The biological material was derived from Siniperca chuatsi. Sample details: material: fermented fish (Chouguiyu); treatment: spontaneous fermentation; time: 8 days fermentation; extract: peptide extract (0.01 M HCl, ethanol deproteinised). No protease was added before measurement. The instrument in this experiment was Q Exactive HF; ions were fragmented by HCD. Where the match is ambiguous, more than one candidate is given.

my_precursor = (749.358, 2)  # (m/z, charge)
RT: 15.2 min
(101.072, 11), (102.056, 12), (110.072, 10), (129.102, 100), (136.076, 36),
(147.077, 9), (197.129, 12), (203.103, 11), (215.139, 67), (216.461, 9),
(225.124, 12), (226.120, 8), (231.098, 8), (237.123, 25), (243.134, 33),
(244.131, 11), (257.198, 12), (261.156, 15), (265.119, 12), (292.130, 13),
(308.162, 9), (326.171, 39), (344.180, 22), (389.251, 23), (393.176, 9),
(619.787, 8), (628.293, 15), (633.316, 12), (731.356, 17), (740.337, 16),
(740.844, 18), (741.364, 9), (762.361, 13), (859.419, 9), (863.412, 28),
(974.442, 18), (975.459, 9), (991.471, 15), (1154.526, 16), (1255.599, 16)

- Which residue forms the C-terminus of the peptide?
  Asparagine (N).

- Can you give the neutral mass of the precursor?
  1496.701 Da, which is the difference m/z − 1.00728 multiplied by 2.

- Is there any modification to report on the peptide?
  No modifications to list.

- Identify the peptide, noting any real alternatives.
  ELTYQTEEDKKN
How sure: very strong, 99%

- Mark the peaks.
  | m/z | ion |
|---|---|
| 101.072 | imm. Q |
| 102.056 | a1 |
| 136.076 | imm. Y |
| 203.103 | internal TE-CO |
| 215.139 | a2 |
| 225.124 | b2-H2O |
| 231.098 | internal TE |
| 237.123 | internal TY-CO |
| 243.134 | b2 |
| 244.131 | y2-NH3 |
| 257.198 | internal KK |
| 261.156 | y2 |
| 265.119 | internal TY |
| 292.130 | internal YQ |
| 326.171 | b3-H2O |
| 344.180 | b3 |
| 389.251 | y3 |
| 393.176 | internal TYQ |
| 619.787 | y10-NH3^2 |
| 628.293 | y10^2 |
| 633.316 | y5 |
| 740.844 | precursor-NH3^2 |
| 762.361 | y6 |
| 863.412 | y7 |
| 974.442 | y8-NH3 |
| 991.471 | y8 |
| 1154.526 | y9 |
| 1255.599 | y10 |

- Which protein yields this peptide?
  Fast skeletal muscle myosin heavy chain isoform 2 (G0YU49), residues 1852 to 1863 (not unique: other genes encoding it, 3).

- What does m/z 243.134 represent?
  What appears at m/z 243.134 is b2, namely the first 2 residues (EL), charge 1+.